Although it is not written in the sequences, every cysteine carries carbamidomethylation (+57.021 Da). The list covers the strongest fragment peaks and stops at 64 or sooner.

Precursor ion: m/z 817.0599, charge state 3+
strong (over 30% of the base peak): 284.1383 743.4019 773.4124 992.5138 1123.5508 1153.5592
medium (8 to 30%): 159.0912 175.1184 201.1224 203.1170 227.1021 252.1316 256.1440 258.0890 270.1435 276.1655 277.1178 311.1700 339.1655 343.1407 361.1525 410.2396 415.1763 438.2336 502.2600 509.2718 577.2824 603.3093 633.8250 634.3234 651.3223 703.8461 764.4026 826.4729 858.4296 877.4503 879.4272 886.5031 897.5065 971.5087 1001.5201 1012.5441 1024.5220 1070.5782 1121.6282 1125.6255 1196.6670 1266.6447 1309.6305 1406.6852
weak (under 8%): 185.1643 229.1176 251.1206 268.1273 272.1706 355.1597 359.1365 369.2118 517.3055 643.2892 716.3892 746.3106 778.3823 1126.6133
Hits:
1. VTCVPCTPEFWADLGLTPETR, 90%
Modified residues: only the fixed ones
Monoisotopic mass: 2448.1454 Da
Precursor mass error: +5.1 ppm
Explained intensity: 22%
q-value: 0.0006
From protein: Uncharacterized protein (SPO3511, Q5LMQ2)
Location: 54-74
Stretches of unproven order: V1-T2, V4-A12, P18-E19
Peaks accounted for: imm(W) 159.0912 | y1 175.1184 | b2 201.1224 | y2 276.1655 | b3-H2O 343.1407 | int PCT 359.1365 | b3 361.1525 | int GLTP 369.2118 | y4 502.2600 | y5 603.3093 | y6 716.3892 | int PEFWAD 746.3106 | y7 773.4124 | y8 886.5031 | y9 1001.5201
Apparently also in the isolation window: LAAHPNSSVFELIVLDPEQITR, 3+, precursor 817.11. Ions: y4 517.3055 | y6 743.4019 | b8 778.3823 | y7 858.4296 | b9 877.4503 | y8 971.5087 | b10 1024.5220 | y9 1070.5782 | b11 1153.5592 | b12 1266.6447

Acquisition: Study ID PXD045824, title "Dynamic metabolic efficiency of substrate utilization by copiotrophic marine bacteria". The study's record names Alteromonas macleodii and Ruegeria pomeroyi DSS-3. Sample details: strain: DSS-3; material: cells; medium: acetate. Proteolytic enzyme: trypsin. The mass spectrometer was Orbitrap Fusion.